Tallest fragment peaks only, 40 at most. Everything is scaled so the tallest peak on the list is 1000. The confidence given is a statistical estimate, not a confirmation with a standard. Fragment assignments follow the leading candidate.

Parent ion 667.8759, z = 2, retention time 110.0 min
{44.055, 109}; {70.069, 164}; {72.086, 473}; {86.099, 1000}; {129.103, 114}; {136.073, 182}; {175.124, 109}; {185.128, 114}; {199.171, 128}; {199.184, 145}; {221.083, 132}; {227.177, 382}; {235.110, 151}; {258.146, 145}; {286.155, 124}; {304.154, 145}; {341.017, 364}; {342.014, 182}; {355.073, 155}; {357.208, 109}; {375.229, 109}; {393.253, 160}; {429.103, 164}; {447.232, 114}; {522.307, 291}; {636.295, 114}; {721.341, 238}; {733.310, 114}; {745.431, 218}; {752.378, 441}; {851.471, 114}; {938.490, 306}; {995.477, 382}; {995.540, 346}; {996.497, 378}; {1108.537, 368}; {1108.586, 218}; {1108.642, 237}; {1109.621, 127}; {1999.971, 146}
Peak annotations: y1 +R (175.124), y3 +VT (375.229), y4 +F (522.307), y6 +TE (752.378), y7 +V (851.471), y8 +S (938.490), y9 +G (995.540), y10 +I (1108.586), b2 +IL (227.177), y2-H2O (258.146), a2 (199.184), immonium L/I (86.099)
Possible peptides:
1. ILIGSVTEFVTR, 99%
Calculated mass: 1333.7606 Da
Precursor error: -17.4 ppm
Backbone bonds with an ion: 8 of 11
Source protein: Universal stress protein (Lreu_0486, A5VIT0)
Species: Limosilactobacillus reuteri
Observed mass: 1333.737 Da
Order not fixed by the main ion series: T7-E8, V10-T11

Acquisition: Sample conditions: organism: Lactobacillus reuteri; strain: ATCC 23272; material: cell pellet; time: 60 h growth; medium: MRS broth, anaerobic. enzyme=trypsin. Tandem mass spectra were obtained on TripleTOF 5600.